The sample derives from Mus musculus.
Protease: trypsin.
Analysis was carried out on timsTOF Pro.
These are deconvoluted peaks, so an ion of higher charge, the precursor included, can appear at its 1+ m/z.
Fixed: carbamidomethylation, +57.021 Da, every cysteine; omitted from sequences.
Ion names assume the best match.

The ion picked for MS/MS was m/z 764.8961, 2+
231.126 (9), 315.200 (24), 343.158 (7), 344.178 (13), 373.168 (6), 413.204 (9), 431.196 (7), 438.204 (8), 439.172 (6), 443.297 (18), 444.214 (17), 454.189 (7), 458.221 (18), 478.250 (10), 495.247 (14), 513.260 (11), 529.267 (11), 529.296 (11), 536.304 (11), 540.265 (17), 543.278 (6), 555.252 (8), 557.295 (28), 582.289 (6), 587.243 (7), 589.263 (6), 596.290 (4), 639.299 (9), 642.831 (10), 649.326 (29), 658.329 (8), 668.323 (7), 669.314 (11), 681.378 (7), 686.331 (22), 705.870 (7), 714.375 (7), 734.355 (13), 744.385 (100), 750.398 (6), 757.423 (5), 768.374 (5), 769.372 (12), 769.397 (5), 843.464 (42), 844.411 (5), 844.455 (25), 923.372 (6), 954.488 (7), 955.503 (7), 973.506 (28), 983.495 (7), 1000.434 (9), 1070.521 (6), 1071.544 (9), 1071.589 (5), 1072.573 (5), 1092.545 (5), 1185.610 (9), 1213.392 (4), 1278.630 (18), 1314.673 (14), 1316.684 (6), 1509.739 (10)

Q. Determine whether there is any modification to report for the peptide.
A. Yes. Modification(s): deamidation on N8.

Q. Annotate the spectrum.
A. y_3 +PAK at 315.200, y_4 +K at 443.297, y_7 +N[Deamidated]GE at 744.385, y_8 +V at 843.464, y_10 +VE at 1071.589, y_11 +N at 1185.610, y_12 +E at 1314.673, y_13^2 +L at 714.375, b_3 +TLE at 344.178, b_4 +N at 458.221, b_5 +V at 557.295, b_6 +E at 686.331, y_9-H2O at 954.488, y_12-NH3^2 at 649.326, y_13-NH3^2 at 705.870, b_5-NH3 at 540.265, b_6-H2O at 668.323, b_6-NH3 at 669.314, b_7-NH3 at 768.374, a_5 at 529.296

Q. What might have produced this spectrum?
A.
* TLENVEVN[Deamidated]GEKPAK 0.85